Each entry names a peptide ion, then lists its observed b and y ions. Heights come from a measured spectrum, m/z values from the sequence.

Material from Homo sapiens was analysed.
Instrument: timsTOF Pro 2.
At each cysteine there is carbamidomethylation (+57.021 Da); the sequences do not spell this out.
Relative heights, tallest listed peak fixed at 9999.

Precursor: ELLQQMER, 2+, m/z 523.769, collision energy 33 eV
435.202 <2424> = y3
563.261 <4182> = y4
612.335 <3879> = b5
691.319 <9999> = y5
804.403 <7636> = y6
917.487 <1637> = y7

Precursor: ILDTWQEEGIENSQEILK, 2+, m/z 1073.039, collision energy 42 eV
260.197 <9755> = y2
757.388 <2561> = b6
831.457 <8412> = y7
886.430 <6342> = b7
960.500 <3779> = y8
1015.473 <9267> = b8
1072.495 <9999> = b9

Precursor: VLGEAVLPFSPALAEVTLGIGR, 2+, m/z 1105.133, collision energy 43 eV
569.329 <5331> = b6
682.413 <9999> = b7
915.526 <5331> = y9
1013.567 <5068> = b10
1527.853 <5732> = y15

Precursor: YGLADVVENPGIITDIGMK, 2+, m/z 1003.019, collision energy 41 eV
335.175 <6601> = y3
520.240 <4340> = b5
619.309 <9999> = b6
718.377 <1132> = b7
947.523 <4150> = y9
961.463 <2264> = b9
1044.576 <3208> = y10

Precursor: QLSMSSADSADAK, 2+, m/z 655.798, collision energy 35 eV
333.177 <9999> = y3
404.214 <8334> = y4
491.246 <4895> = y5
606.273 <6874> = y6
677.310 <2396> = y7
764.342 <5522> = y8
851.374 <5102> = y9
982.415 <9896> = y10
1069.447 <5209> = y11

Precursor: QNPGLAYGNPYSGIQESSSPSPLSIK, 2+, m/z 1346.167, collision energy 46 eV
347.229 <9999> = y3
644.398 <7470> = y6
744.367 <6962> = b7
828.483 <5947> = y8
1432.686 <2405> = b14

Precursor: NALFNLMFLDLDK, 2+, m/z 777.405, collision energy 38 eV
262.140 <2697> = y2
299.171 <9999> = b3
375.224 <4736> = y3
446.240 <1250> = b4
490.251 <6249> = y4
560.283 <3156> = b5
603.335 <2632> = y5
673.367 <855> = b6
750.403 <4013> = y6
881.444 <2961> = y7
994.528 <3750> = y8
1108.571 <3881> = y9
1255.639 <1842> = y10
1368.723 <2566> = y11

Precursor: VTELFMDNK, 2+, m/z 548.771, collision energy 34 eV
330.166 <1637> = b3
507.223 <9818> = y4
654.292 <7636> = y5
767.376 <9999> = y6
836.386 <5634> = b7
896.418 <6362> = y7
997.466 <8363> = y8

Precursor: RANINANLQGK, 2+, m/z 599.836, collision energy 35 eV
332.193 <9999> = y3
342.188 <9159> = b3
445.277 <3552> = y4
455.272 <5981> = b4
559.320 <4392> = y5
569.315 <7289> = b5
630.357 <3830> = y6
640.353 <7660> = b6
754.395 <9345> = b7
867.480 <1869> = b8
995.538 <6074> = b9